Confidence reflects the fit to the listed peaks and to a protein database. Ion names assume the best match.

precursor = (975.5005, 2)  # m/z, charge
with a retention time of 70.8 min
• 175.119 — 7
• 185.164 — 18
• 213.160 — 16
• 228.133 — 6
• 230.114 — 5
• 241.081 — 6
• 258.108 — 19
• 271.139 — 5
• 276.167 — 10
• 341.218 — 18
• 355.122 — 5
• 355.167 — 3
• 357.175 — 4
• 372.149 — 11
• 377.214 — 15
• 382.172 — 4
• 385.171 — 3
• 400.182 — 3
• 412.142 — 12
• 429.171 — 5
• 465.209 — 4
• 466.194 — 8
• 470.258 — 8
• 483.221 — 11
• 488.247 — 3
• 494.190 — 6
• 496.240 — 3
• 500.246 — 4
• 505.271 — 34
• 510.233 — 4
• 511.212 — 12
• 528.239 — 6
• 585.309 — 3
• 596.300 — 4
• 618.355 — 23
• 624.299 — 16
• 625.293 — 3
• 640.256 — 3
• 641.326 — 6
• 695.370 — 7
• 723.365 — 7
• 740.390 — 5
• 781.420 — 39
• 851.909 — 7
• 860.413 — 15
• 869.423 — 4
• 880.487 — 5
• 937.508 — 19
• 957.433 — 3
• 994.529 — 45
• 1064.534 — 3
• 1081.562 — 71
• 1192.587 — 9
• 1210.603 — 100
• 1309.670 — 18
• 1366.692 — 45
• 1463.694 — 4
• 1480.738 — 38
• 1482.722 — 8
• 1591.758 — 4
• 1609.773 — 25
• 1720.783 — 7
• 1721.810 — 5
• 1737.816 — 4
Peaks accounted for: 175.119 = y1, 185.164 = a2, 213.160 = b2, 228.133 = int(VQ), 230.114 = int(QT), 258.108 = int(QE), 271.139 = int(NGV), 276.167 = y2, 341.218 = b3, 357.175 = int(VQE), 372.149 = int(QEN), 377.214 = y3, 400.182 = int(ENGV), 429.171 = int(QENG), 470.258 = b4, 488.247 = y4-NH3, 505.271 = y4, 618.355 = y5, 624.299 = b6-NH3, 641.326 = b6, 723.365 = b7-NH3, 740.390 = b7, 781.420 = y6, 860.413 = y16-H2O²⁺, 869.423 = b8, 880.487 = y7, 937.508 = y8, 994.529 = y9, 1064.534 = y10-NH3, 1081.562 = y10, 1192.587 = y11-H2O, 1210.603 = y11, 1309.670 = y12, 1366.692 = y13, 1463.694 = y14-NH3, 1480.738 = y14, 1591.758 = y15-H2O, 1609.773 = y15, 1737.816 = y16
Best match: LVQENGVESGGVYIQTTR (firm)
Molecular formula: C83H136N24O30
Calculated mass: 1948.9854 Da
Error: +0.5 ppm
Matched intensity: 83%
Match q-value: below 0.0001
Neutral mass: 1948.986 Da
Residues the ladder does not order: L1-V2

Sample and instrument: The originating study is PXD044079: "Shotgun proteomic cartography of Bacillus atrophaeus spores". The biological material was derived from Bacillus atrophaeus ATCC 9372. For digestion, trypsin was used. The instrument was Q Exactive HF.